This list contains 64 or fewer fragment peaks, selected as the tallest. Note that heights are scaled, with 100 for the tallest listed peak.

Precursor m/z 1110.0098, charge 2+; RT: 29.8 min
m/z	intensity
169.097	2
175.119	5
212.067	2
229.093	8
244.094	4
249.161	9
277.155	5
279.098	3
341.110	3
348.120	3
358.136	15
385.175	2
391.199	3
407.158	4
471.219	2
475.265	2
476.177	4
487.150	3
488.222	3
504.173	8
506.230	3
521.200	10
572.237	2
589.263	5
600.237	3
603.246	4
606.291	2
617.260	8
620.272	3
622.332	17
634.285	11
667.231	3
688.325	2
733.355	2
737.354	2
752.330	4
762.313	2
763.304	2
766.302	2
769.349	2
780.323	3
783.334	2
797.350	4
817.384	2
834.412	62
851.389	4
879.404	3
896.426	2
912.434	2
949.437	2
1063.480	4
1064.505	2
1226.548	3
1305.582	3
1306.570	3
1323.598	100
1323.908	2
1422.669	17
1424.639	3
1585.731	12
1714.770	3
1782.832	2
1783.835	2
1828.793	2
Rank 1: YINNEYVPYNDPDFSNVR
Match confidence: high, 99%
Also possible: none close
Monoisotopic mass: 2217.9967 Da | Mass error: +3.8 ppm | Explained intensity: 77% | Backbone bonds with an ion: 14 of 17 | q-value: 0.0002 | Order not fixed by the main ion series: Y1-I2, S15-V17
Annotation:
169.097	2	unassigned
175.119	5	y1
212.067	2	unassigned
229.093	8	int(NN)
244.094	4	int(NE)
249.161	9	a2
277.155	5	b2
279.098	3	unassigned
341.110	3	unassigned
348.120	3	unassigned
358.136	15	int(NNE)
385.175	2	unassigned
391.199	3	b3
407.158	4	int(NEY)
471.219	2	int(INNE)
475.265	2	y4
476.177	4	unassigned
487.150	3	unassigned
488.222	3	unassigned
504.173	8	unassigned
506.230	3	unassigned
521.200	10	int(NNEY)
572.237	2	unassigned
589.263	5	unassigned
600.237	3	unassigned
603.246	4	unassigned
606.291	2	a5
617.260	8	b5-NH3
620.272	3	unassigned
622.332	17	y5
634.285	11	b5
667.231	3	unassigned
688.325	2	unassigned
733.355	2	unassigned
737.354	2	y6
752.330	4	unassigned
762.313	2	unassigned
763.304	2	unassigned
766.302	2	unassigned
769.349	2	a6
780.323	3	b6-NH3
783.334	2	unassigned
797.350	4	b6
817.384	2	y7-NH3
834.412	62	y7
851.389	4	unassigned
879.404	3	unassigned
896.426	2	unassigned
912.434	2	unassigned
949.437	2	y8
1063.480	4	y9
1064.505	2	unassigned
1226.548	3	y10
1305.582	3	y11-H2O
1306.570	3	y11-NH3
1323.598	100	y11
1323.908	2	unassigned
1422.669	17	y12
1424.639	3	unassigned
1585.731	12	y13
1714.770	3	y14
1782.832	2	unassigned
1783.835	2	unassigned
1828.793	2	unassigned

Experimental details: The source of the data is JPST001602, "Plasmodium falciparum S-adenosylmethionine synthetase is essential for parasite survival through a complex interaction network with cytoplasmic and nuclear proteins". Experimental condition: organism: Plasmodium falciparum; strain: NF54; extract: streptavidin pull-down of biotinylated proteins; method: nanoLC-MS/MS Orbitrap Exploris 480 DDA positive mode. Proteins were cut into peptides with trypsin. Ions fragmented via HCD.